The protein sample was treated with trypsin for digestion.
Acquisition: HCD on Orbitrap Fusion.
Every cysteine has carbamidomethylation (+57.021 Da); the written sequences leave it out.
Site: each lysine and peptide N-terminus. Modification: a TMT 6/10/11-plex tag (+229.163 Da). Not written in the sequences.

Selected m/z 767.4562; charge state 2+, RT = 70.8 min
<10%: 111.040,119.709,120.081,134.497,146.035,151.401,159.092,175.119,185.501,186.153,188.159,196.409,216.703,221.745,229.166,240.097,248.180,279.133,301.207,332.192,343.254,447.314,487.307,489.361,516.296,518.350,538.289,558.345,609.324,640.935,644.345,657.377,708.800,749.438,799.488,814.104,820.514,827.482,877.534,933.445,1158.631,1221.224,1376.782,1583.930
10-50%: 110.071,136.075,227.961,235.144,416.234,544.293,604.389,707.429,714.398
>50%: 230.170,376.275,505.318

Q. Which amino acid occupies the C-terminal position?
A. Residue: lysine (K).

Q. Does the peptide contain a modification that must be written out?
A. No.

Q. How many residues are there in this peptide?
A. 10 amino acid residues.

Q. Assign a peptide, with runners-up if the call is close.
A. ADQIGLPSFK [99%]

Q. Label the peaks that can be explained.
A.
376.275	y1
707.429	y4
820.514	y5
877.534	y6
301.207	b1
416.234	b2
544.293	b3
657.377	b4
714.398	b5
827.482	b6
1158.631	b9
516.296	a3
799.488	a6
120.081	imm(F)
230.170	cleaved tag

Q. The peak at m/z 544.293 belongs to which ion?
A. The annotation at m/z 544.293 is b3, which stands for the first 3 residues (ADQ), charge 1+.